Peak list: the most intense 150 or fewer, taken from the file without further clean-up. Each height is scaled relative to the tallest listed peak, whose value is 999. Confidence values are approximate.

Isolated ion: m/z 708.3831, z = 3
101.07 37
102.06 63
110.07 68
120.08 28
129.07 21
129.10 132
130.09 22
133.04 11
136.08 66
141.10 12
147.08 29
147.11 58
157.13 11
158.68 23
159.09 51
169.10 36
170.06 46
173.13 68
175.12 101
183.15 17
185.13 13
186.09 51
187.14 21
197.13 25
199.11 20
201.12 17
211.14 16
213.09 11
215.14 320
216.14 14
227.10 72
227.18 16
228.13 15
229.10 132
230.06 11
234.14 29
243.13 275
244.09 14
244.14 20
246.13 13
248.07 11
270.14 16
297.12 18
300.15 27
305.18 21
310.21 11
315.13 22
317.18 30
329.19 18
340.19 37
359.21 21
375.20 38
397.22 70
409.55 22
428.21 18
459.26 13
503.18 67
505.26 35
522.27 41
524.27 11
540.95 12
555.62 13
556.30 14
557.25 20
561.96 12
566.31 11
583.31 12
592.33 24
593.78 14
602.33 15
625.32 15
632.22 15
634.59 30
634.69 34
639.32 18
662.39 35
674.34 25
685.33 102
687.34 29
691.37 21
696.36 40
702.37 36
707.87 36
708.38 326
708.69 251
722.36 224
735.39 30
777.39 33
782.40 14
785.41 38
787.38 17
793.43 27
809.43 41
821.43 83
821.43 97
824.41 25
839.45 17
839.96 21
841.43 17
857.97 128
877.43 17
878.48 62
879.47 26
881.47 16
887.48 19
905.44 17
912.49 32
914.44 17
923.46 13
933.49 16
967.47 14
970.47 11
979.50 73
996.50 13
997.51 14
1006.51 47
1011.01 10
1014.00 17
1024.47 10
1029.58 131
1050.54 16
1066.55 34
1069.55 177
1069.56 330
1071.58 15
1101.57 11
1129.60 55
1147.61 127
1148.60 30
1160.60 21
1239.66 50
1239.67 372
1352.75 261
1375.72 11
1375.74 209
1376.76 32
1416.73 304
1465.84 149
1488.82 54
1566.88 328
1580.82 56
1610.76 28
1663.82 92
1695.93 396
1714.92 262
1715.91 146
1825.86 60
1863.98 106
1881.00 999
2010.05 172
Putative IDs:
1. LEGQETLLGLPPRVDAEASK - 99%
PTMs: none
Molecular formula: C92H155N25O32
Explained intensity: 47%
Backbone bonds with an ion: 13 of 19
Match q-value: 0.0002
Source protein: PDZ domain-containing protein 8 (PDZD8, Q8NEN9)
Residues: 907-926
Precursor neutral mass: 2122.127 Da
Fragment annotation: 101.07 = immonium Q, 102.06 = immonium E, 129.10 = y_1-H2O, 130.09 = y_1-NH3, 147.11 = y_1, 183.15 = internal LP-CO, 186.09 = internal GQ, 211.14 = internal LP, 215.14 = a_2, 216.14 = a_2 isotope, 227.18 = internal LL, 234.14 = y_2, 243.13 = b_2, 244.14 = b_2 isotope, 297.12 = internal EGQ-H2O, 300.15 = b_3, 305.18 = y_3, 315.13 = internal EGQ, 428.21 = b_4, 505.26 = y_5, 557.25 = b_5, 708.38 = parent 3+, 839.96 = y_16-NH3 2+, 912.49 = y_17 2+, 1069.56 = y_10, 1239.67 = y_12, 1352.75 = y_13, 1465.84 = y_14, 1566.88 = y_15, 1695.93 = y_16, 1863.98 = y_18-NH3, 1881.00 = y_18, 2010.05 = y_19

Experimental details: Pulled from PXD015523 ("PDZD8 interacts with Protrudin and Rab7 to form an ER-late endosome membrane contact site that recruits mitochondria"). Organism: Homo sapiens. Recorded for this sample: strain: HCT116; material: cells; treatment: DSP crosslinking; extract: immunoprecipitation, on-bead tryptic digest. The protease used was trypsin. MS used: Q Exactive Plus. Peaks come from MaxQuant's processed lists, in which most multiply charged fragments are given as 1+.